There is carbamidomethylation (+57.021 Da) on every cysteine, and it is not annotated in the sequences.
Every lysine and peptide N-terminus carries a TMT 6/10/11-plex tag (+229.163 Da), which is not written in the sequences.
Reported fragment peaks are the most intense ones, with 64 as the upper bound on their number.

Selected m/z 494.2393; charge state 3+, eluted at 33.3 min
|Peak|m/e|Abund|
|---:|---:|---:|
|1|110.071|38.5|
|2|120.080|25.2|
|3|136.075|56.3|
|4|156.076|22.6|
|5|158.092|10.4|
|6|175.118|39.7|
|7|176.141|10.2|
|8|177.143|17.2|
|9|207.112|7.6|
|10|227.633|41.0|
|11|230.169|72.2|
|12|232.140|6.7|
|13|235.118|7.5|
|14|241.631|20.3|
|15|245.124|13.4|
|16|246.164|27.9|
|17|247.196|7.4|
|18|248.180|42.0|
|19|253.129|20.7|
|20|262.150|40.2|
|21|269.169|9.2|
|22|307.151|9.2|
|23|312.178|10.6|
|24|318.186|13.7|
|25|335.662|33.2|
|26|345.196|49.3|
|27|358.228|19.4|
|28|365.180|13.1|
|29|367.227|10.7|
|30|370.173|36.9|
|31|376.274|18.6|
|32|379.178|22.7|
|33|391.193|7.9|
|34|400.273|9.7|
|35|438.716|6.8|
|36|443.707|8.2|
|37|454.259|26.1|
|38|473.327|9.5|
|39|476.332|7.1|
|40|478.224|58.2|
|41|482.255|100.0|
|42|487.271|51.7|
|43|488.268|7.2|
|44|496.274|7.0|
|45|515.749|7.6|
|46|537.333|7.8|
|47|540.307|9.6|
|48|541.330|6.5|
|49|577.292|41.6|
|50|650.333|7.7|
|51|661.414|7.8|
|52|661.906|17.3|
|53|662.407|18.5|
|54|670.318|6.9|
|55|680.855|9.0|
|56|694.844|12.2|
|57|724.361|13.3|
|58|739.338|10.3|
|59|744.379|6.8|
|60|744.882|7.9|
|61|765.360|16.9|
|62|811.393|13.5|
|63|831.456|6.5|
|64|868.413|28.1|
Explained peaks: 175.118 (y1 +R), 262.150 (y2 +S), 391.193 (y3 +E), 478.224 (y4 +S), 577.292 (y5 +V), 724.361 (y6 +F), 811.393 (y7 +S), 868.413 (y8 +G), 345.196 (b1 +D), 482.255 (b2 +H), 241.631 (b2++), 307.151 (b3++ +M), 670.318 (b4 +G), 335.662 (b4++), 379.178 (b5++ +S), 158.092 (y1-NH3), 245.124 (y2-NH3), 739.338 (b5-H2O), 370.173 (b5-H2O++), 443.707 (b6-H2O++), 454.259 (a2), 110.071 (imm H), 120.080 (imm F), 230.169 (intact tag)
Rank 1: DHMGSFVSESR
Reliability: 0.99
Modifications: only the fixed ones
Theoretical neutral mass: 1479.6979 Da
Precursor error: -1.2 ppm
Share of listed intensity explained: 55%
Bonds covered: 10 of 10
Protein: Mitochondrial potassium channel ATP-binding subunit (Abcb8, Q9CXJ4)
Protein positions: 164-174
Species: Mus musculus
Observed mass: 1479.696 Da
Stretches of unproven order: none

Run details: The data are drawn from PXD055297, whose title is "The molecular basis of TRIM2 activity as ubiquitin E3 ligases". Species in the dataset: Homo sapiens and Mus musculus. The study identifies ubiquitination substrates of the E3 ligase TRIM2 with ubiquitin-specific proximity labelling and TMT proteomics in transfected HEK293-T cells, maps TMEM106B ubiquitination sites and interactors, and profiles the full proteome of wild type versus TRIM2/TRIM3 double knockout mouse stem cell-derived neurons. Sample conditions: method: TMT isobaric labelling, high pH reversed-phase fractionation, nanoLC-MS/MS DDA; fraction: fraction 7. The peptides result from digestion with trypsin. Which fragmentation method? HCD.